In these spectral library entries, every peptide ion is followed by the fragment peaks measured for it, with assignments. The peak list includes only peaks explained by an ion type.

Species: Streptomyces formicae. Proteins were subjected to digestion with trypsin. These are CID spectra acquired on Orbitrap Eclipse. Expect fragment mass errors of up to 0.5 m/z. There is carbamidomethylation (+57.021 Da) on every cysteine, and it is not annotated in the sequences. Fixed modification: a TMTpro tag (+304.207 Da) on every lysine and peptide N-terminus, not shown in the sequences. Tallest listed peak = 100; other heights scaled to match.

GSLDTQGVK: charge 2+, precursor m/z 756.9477
(362.17,5.4) (b1)
(449.26,6.8) (b2)
(451.30,63.0) (y1)
(452.34,5.2) (y1 isotope)
(550.38,9.3) (y2)
(562.30,10.3) (b3)
(607.44,42.8) (y3)
(608.34,5.7) (y3 isotope)
(677.39,97.8) (b4)
(678.34,8.0) (b4 isotope)
(718.44,9.8) (y4-NH3)
(735.48,11.5) (y4)
(748.08,100.0) (precursor-H2O^2+)
(778.37,7.5) (b5)
(836.49,78.8) (y5)
(888.50,5.8) (b6-H2O)
(906.44,28.7) (b6)
(951.54,18.1) (y6)
(963.44,20.0) (b7)
(1034.54,8.7) (a8)
(1062.58,72.7) (b8)
(1063.58,9.5) (b8 isotope)
(1064.51,10.5) (y7)
(1151.64,10.4) (y8)
Chance of being right: 0.99

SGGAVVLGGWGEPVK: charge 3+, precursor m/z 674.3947
(324.56,18.9) (y3^2+)
(389.04,2.3) (y4^2+)
(444.94,7.0) (b7^2+)
(451.51,13.5) (y1)
(473.49,8.1) (b8^2+)
(501.88,17.5) (b9^2+)
(510.55,5.4) (y6^2+)
(538.94,3.8) (y7^2+)
(550.54,3.3) (y2)
(567.58,4.8) (y8^2+)
(594.89,28.7) (b10^2+)
(623.58,34.9) (b11^2+)
(647.55,100.0) (y3)
(676.46,2.9) (b5)
(688.01,20.6) (b12^2+)
(775.50,18.9) (b6)
(776.48,13.2) (y4)
(777.47,2.6) (y4 isotope)
(785.96,3.9) (b14^2+)
(833.55,23.7) (y5)
(834.51,5.6) (y5 isotope)
(888.58,19.9) (b7)
(889.56,5.4) (b7 isotope)
(945.60,7.8) (b8)
(946.58,2.2) (b8 isotope)
(1002.66,23.0) (b9)
(1003.65,7.1) (b9 isotope)
(1019.61,1.3) (y6)
(1133.67,1.9) (y8)
(1188.68,1.4) (b10)
(1245.70,1.5) (b11)
(1374.80,11.1) (b12)
(1375.76,5.5) (b12 isotope)
Chance of being right: 0.99